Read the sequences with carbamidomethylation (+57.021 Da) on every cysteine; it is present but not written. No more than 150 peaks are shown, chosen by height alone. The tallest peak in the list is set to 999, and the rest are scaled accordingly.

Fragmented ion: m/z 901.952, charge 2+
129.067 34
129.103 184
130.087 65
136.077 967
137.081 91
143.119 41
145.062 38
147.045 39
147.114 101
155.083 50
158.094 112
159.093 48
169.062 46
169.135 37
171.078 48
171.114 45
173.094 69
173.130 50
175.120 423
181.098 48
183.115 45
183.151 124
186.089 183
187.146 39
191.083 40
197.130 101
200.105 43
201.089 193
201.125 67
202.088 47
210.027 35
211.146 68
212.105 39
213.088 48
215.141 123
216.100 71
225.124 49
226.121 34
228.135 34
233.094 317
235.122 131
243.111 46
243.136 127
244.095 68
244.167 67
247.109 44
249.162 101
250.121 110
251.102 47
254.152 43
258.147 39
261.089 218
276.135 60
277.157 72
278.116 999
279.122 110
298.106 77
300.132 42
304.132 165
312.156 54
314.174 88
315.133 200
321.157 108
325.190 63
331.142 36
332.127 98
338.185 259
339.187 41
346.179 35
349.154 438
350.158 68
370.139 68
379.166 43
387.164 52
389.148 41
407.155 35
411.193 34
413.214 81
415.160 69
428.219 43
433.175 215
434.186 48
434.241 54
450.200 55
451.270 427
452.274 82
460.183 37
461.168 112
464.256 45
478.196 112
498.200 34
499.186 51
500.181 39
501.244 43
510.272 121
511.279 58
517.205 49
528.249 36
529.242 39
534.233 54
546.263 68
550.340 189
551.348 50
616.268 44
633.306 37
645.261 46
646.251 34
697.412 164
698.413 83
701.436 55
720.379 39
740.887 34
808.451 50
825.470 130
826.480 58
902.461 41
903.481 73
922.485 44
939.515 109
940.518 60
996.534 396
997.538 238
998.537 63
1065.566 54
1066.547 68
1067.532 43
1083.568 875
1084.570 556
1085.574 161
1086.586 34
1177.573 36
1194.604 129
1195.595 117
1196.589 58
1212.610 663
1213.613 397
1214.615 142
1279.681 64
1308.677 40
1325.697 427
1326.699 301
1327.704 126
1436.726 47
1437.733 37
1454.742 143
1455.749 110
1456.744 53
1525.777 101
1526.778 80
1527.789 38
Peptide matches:
1. YNAELESGNQFVLYR | confident, 99%
Molecular formula: C81H119N21O26 | Bonds covered: 13 of 14 | Measured neutral mass: 1801.889 Da
Explained peaks: 136.08 -> immonium Y; 137.08 -> immonium Y M+1; 145.06 -> int. SG; 158.09 -> y1-NH3; 173.09 -> int. AE-CO; 175.12 -> y1; 186.09 -> int. NA; 201.09 -> int. AE; 215.14 -> int. EL-CO; 225.12 -> int. EL-H2O; 243.11 -> int. NQ; 243.14 -> int. EL; 249.16 -> int. LY-CO; 250.12 -> a2; 261.09 -> b2-NH3; 276.14 -> int. QF; 277.16 -> int. LY; 278.12 -> b2; 279.12 -> b2 M+1; 300.13 -> int. GNQ; 314.17 -> int. AEL; 315.13 -> int. NAE; 321.16 -> a3; 331.14 -> b3-H2O; 332.13 -> b3-NH3; 338.19 -> y2; 339.19 -> y2 M+1; 349.15 -> b3; 350.16 -> b3 M+1; 387.16 -> int. SGNQ; 428.22 -> int. NAEL; 434.24 -> y3-NH3; 450.20 -> a4; 451.27 -> y3; 452.27 -> y3 M+1; 460.18 -> b4-H2O; 461.17 -> b4-NH3; 478.20 -> b4; 550.34 -> y4; 551.35 -> y4 M+1; 697.41 -> y5; 698.41 -> y5 M+1; 825.47 -> y6; 826.48 -> y6 M+1; 922.49 -> y7-NH3; 939.52 -> y7; 940.52 -> y7 M+1; 996.53 -> y8; 997.54 -> y8 M+1; 998.54 -> y8 M+2; 1065.57 -> y9-H2O; 1066.55 -> y9-NH3; 1083.57 -> y9; 1084.57 -> y9 M+1; 1085.57 -> y9 M+2; 1086.59 -> y9 M+3; 1194.60 -> y10-H2O; 1212.61 -> y10; 1213.61 -> y10 M+1; 1214.62 -> y10 M+2; 1308.68 -> y11-NH3; 1325.70 -> y11; 1326.70 -> y11 M+1; 1327.70 -> y11 M+2; 1436.73 -> y12-H2O; 1437.73 -> y12-H2O M+1; 1454.74 -> y12; 1455.75 -> y12 M+1; 1456.74 -> y12 M+2; 1525.78 -> y13; 1526.78 -> y13 M+1; 1527.79 -> y13 M+2

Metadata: The study's record names Rattus norvegicus and Cavia porcellus. Recorded for this sample: run type: fraction series; material: cochlea (whole tissue); health: healthy; extract: SDS-PAGE in-gel trypsin digest; fraction: gel slice 4. The enzyme used for digestion was trypsin. The instrument was Q Exactive, and the fragmentation method was HCD.